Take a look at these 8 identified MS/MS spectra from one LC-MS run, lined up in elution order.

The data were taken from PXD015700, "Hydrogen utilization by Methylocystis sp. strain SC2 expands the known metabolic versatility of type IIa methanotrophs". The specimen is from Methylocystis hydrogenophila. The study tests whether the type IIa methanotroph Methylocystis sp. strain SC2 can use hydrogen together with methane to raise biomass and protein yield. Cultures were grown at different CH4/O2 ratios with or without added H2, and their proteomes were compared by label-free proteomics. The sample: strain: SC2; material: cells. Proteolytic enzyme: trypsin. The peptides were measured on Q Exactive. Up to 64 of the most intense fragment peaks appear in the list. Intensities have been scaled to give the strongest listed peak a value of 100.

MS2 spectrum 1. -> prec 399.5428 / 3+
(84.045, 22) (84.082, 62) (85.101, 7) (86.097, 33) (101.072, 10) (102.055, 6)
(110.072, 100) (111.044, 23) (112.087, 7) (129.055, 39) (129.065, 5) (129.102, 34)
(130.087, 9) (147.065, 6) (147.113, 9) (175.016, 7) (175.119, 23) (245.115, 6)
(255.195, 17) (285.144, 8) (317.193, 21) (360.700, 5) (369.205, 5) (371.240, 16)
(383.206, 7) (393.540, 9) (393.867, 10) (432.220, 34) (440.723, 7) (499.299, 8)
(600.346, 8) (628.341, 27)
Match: RTLQEHDAAR [confident]
Mass error: +0.7 ppm
Measured neutral mass: 1195.607 Da
Identified fragments: 175.119 -> y1 | 317.193 -> y3 | 432.220 -> y4 | 285.144 -> y5^2+ | 371.240 -> b3 | 499.299 -> b4 | 628.341 -> b5 | 383.206 -> b6^2+ | 440.723 -> b7^2+ | 600.346 -> a5 | 393.540 -> prec-18^3+ | 393.867 -> prec-17^3+ | 84.045 -> imm(E-18) | 86.097 -> imm(L/I) | 101.072 -> imm(Q) | 102.055 -> imm(E) | 110.072 -> imm(H) | 112.087 -> imm(R-17)

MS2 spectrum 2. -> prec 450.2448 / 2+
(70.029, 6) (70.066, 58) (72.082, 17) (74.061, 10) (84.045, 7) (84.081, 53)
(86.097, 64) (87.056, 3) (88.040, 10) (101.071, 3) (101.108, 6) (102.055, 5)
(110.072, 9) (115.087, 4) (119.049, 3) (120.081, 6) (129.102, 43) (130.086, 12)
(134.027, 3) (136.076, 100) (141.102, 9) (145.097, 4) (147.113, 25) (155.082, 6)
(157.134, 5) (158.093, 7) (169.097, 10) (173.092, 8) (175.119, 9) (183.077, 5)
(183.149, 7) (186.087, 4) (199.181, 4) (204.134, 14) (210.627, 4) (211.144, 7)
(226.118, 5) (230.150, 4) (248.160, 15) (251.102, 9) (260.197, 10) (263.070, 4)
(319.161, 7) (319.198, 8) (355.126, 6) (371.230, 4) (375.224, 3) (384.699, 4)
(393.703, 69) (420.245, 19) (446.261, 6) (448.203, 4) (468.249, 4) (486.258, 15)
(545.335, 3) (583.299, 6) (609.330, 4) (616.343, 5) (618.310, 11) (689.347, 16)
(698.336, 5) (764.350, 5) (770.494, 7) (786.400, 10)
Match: IPAGIEDGK [confident]
Mass error: -1.1 ppm
Measured neutral mass: 898.475 Da
Identified fragments: 147.113 -> y1 | 204.134 -> y2 | 319.161 -> y3 | 448.203 -> y4 | 618.310 -> y6 | 689.347 -> y7 | 786.400 -> y8 | 393.703 -> y8^2+ | 211.144 -> b2 | 129.102 -> y1-18 | 130.086 -> y1-17 | 384.699 -> y8-18^2+ | 183.149 -> a2 | 226.118 -> PAG internal | 468.249 -> PAGIE internal | 70.066 -> imm(P) | 84.045 -> imm(E-18) | 84.081 -> imm(K-17) | 86.097 -> imm(L/I) | 88.040 -> imm(D) | 101.108 -> imm(K) | 102.055 -> imm(E)

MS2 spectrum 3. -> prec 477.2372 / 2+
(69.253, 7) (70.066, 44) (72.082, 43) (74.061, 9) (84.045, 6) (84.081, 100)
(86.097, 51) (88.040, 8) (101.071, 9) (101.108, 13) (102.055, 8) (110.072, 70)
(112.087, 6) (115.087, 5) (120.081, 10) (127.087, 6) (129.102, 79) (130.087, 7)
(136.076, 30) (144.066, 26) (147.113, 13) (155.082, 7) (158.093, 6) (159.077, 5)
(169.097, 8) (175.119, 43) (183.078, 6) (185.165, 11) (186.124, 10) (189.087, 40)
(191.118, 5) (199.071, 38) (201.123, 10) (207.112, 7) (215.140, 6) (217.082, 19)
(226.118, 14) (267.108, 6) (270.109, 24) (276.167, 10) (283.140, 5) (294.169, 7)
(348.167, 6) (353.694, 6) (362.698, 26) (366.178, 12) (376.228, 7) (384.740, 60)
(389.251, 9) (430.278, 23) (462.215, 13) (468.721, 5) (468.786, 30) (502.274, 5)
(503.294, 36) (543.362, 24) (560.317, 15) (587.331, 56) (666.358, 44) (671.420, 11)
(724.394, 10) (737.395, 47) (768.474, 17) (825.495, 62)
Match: DTAYNITR [confident]
Mass error: -1.6 ppm
Measured neutral mass: 952.460 Da
Identified fragments: 175.119 -> y1 | 276.167 -> y2 | 389.251 -> y3 | 503.294 -> y4 | 666.358 -> y5 | 737.395 -> y6 | 217.082 -> b2 | 158.093 -> y1-17 | 199.071 -> b2-18 | 270.109 -> b3-18 | 88.040 -> a1 | 189.087 -> a2 | 468.721 -> prec-17^2+ | 74.061 -> imm(T) | 86.097 -> imm(L/I) | 112.087 -> imm(R-17) | 136.076 -> imm(Y)
Probably co-isolated: KGPQIAAIR/2 at m/z 477.30, with 186.124 -> b2 | 430.278 -> y4 | 543.362 -> y5 | 671.420 -> y6 | 768.474 -> y7 | 825.495 -> y8

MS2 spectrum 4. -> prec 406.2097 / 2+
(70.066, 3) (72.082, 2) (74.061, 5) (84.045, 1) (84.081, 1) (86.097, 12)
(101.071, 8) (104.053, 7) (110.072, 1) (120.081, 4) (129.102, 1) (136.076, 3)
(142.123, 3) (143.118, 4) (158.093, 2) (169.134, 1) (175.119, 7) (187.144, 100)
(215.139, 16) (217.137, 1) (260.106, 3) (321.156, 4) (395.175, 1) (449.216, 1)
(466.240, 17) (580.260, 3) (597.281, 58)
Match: TIMGAYR [fairly confident]
Mass error: -1.2 ppm
Measured neutral mass: 810.405 Da
Identified fragments: 175.119 -> y1 | 466.240 -> y4 | 597.281 -> y5 | 215.139 -> b2 | 158.093 -> y1-17 | 321.156 -> y2-17 | 449.216 -> y4-17 | 580.260 -> y5-17 | 74.061 -> a1 | 187.144 -> a2 | 260.106 -> MGA internal | 86.097 -> imm(L/I) | 104.053 -> imm(M) | 136.076 -> imm(Y)

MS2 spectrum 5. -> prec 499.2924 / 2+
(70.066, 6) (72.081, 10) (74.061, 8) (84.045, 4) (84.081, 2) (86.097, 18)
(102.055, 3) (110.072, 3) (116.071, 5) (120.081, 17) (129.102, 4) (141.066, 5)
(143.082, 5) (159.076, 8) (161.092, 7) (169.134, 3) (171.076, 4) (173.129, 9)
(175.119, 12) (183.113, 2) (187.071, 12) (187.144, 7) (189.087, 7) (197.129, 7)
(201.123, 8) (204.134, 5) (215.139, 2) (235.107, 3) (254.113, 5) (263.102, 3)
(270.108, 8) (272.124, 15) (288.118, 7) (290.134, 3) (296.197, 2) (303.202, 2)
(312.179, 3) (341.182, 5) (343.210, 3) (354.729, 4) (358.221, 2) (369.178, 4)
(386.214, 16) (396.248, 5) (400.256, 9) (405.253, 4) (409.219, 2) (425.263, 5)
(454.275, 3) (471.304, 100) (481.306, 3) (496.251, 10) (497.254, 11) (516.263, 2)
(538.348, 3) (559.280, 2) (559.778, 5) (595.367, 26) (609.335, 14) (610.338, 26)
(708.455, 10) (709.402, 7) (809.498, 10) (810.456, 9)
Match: STTLGLLHR [confident]
Mass error: -1.4 ppm
Measured neutral mass: 996.570 Da
Identified fragments: 175.119 -> y1 | 312.179 -> y2 | 425.263 -> y3 | 538.348 -> y4 | 595.367 -> y5 | 708.455 -> y6 | 354.729 -> y6^2+ | 809.498 -> y7 | 405.253 -> y7^2+ | 189.087 -> b2 | 290.134 -> b3 | 396.248 -> y7-18^2+ | 171.076 -> b2-18 | 272.124 -> b3-18 | 161.092 -> a2 | 74.061 -> imm(T) | 86.097 -> imm(L/I) | 110.072 -> imm(H)
Probably co-isolated: GETVLSYAR/2 at m/z 498.26, with 187.071 -> b2 | 288.118 -> b3 | 409.219 -> y3 | 496.251 -> y4 | 609.335 -> y5

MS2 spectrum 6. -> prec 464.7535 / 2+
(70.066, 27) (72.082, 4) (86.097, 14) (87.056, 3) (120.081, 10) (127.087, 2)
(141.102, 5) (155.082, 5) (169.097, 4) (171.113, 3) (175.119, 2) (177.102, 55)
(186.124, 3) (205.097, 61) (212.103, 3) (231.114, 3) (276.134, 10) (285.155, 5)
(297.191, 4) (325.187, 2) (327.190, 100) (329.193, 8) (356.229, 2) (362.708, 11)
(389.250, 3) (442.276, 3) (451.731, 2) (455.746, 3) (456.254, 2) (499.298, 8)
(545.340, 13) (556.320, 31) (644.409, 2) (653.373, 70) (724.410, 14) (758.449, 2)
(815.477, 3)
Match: GFAPGGIGPR [confident]
Mass error: -0.2 ppm
Measured neutral mass: 927.492 Da
Identified fragments: 175.119 -> y1 | 329.193 -> y3 | 442.276 -> y4 | 499.298 -> y5 | 556.320 -> y6 | 653.373 -> y7 | 327.190 -> y7^2+ | 724.410 -> y8 | 362.708 -> y8^2+ | 205.097 -> b2 | 276.134 -> b3 | 177.102 -> a2 | 455.746 -> prec-18^2+ | 127.087 -> PG-28 internal | 141.102 -> AP-28 internal | 155.082 -> PG internal | 169.097 -> AP internal | 171.113 -> GI internal | 212.103 -> PGG internal | 285.155 -> GGIG internal | 325.187 -> PGGI internal | 70.066 -> imm(P) | 86.097 -> imm(L/I) | 120.081 -> imm(F)

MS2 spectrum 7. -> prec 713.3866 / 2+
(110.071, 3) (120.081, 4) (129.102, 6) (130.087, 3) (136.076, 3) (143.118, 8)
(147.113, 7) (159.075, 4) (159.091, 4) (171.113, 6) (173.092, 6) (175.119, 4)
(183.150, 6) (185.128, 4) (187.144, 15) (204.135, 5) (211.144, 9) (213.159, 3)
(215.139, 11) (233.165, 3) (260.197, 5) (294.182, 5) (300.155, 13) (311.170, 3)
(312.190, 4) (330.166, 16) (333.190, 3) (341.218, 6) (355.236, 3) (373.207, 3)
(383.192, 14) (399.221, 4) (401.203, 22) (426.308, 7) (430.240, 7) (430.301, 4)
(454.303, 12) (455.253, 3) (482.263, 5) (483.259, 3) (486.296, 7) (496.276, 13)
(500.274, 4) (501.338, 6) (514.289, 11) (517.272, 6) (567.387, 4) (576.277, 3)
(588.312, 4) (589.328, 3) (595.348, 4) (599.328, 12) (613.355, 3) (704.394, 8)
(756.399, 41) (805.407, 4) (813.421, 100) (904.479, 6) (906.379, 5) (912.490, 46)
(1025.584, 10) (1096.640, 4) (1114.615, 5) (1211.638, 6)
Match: TLDALVGPAASPGTR [confident]
Mass error: -2.6 ppm
Protein match: ATP-dependent protease ATPase subunit HslU (hslU, A0ABX6EKX8)
Measured neutral mass: 1424.759 Da
Identified fragments: 175.119 -> y1 | 333.190 -> y3 | 430.240 -> y4 | 517.272 -> y5 | 588.312 -> y6 | 756.399 -> y8 | 813.421 -> y9 | 912.490 -> y10 | 1211.638 -> y13 | 215.139 -> b2 | 330.166 -> b3 | 401.203 -> b4 | 514.289 -> b5 | 613.355 -> b6 | 383.192 -> b4-18 | 496.276 -> b5-18 | 595.348 -> b6-18 | 187.144 -> a2 | 373.207 -> a4 | 159.075 -> AS internal | 185.128 -> AL internal | 213.159 -> LV internal | 300.155 -> LDA internal | 341.218 -> ALVG internal | 399.221 -> DALV internal

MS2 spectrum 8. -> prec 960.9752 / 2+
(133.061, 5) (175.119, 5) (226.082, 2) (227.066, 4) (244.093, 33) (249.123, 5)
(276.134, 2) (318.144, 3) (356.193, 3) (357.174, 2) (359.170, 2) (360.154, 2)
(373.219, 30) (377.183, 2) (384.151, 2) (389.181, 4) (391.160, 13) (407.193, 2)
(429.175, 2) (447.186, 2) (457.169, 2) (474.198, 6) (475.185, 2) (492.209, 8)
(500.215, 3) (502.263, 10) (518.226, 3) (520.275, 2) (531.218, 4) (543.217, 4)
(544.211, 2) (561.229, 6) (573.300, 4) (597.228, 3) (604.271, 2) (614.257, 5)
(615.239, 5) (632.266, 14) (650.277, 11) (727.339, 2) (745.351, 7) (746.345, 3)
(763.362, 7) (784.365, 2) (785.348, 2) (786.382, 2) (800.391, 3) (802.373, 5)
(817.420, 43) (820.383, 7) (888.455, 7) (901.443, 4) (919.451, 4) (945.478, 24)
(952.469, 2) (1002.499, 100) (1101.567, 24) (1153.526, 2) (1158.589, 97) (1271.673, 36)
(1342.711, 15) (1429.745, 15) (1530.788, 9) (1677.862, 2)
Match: DQFTSALGVGGAPFAEPTR [confident]
Mass error: -1.0 ppm
Protein match: Polyhydroxyalkanoate synthesis repressor PhaR (phaR, A0ABX6EFH4)
Measured neutral mass: 1919.936 Da
Identified fragments: 175.119 -> y1 | 373.219 -> y3 | 502.263 -> y4 | 573.300 -> y5 | 817.420 -> y7 | 888.455 -> y8 | 945.478 -> y9 | 1002.499 -> y10 | 1101.567 -> y11 | 1158.589 -> y12 | 1271.673 -> y13 | 1342.711 -> y14 | 1429.745 -> y15 | 1530.788 -> y16 | 1677.862 -> y17 | 244.093 -> b2 | 391.160 -> b3 | 492.209 -> b4 | 650.277 -> b6 | 763.362 -> b7 | 820.383 -> b8 | 919.451 -> b9 | 356.193 -> y3-17 | 800.391 -> y7-17 | 226.082 -> b2-18 | 227.066 -> b2-17 | 474.198 -> b4-18 | 475.185 -> b4-17 | 561.229 -> b5-18 | 632.266 -> b6-18 | 745.351 -> b7-18 | 802.373 -> b8-18 | 901.443 -> b9-18 | 952.469 -> prec-17^2+ | 249.123 -> FT internal | 276.134 -> QF internal | 359.170 -> QFT-18 internal | 377.183 -> QFT internal | 407.193 -> FTSA internal